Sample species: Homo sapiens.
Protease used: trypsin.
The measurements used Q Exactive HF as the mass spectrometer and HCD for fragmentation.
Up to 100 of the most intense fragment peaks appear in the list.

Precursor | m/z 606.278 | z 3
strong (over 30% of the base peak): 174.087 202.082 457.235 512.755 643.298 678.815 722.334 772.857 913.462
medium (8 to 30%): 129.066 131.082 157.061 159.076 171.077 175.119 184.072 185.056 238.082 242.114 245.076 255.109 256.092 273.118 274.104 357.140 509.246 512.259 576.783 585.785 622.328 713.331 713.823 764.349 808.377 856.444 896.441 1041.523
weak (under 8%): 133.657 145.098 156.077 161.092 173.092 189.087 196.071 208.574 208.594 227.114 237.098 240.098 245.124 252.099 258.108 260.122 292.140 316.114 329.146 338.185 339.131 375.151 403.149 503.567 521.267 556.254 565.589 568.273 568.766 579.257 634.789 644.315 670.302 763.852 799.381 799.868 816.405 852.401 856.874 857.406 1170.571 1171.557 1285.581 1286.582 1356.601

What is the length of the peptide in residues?
Residue count: 16.

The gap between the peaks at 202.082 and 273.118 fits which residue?
Gap 71.036: alanine (A), residue mass 71.037.

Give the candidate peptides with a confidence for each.
1. NSATSADEQPH(cam)IGNYR - 90%

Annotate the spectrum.
913.46 [y7] | 722.33 [y12 2+] | 202.08 [b2] | 772.86 [y13 2+] | 457.24 [y7 2+] | 678.82 [y11 2+] | 174.09 [a2] | 643.30 [y10 2+] | 512.76 [y8-NH3 2+] | 808.38 [y14 2+] | 585.79 [y9 2+] | 273.12 [b3] | 576.78 [y9-H2O 2+] | 509.25 [y4] | 256.09 [b3-NH3] | 255.11 [b3-H2O] | 242.11 [int(SAT-H2O)] | 184.07 [b2-H2O] | 185.06 [b2-NH3] | 131.08 [int(SA-CO)] | 1041.52 [y8] | 159.08 [int(SA)] | 764.35 [y13-NH3 2+] | 622.33 [y5] | 896.44 [y7-NH3] | 274.10 [int(SAD)] | 357.14 [b4-NH3] | 713.33 [y12-H2O 2+] | 245.08 [int(DE)] | 171.08 [int(TS-H2O)] | 713.82 [y12-NH3 2+] | 175.12 [y1] | 799.87 [y14-NH3 2+] | 799.38 [y6-NH3] | 816.41 [y6] | 1286.58 [y10 iso1] | 1170.57 [y9] | 1285.58 [y10] | 161.09 [int(TS-CO)] | 634.79 [y10-NH3 2+] | 258.11 [int(EQ)] | 375.15 [int(TSAD)] | 670.30 [y11-NH3 2+] | 403.15 [int(SADE)] | 260.12 [int(SAT)] | 240.10 [int(EQ-H2O)] | 338.19 [y2] | 173.09 [int(AT)] | 763.85 [y13-H2O 2+] | 292.14 [int(PH(cam))] | 521.27 [y8 2+] | 245.12 [a3] | 189.09 [int(TS)] | 145.10 [int(AT-CO)] | 316.11 [int(ADE)]

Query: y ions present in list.
y1, y2, y4, y5, y6, y7, y8, y9, y10, y11, y12, y13 and y14.

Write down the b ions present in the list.
b2 and b3.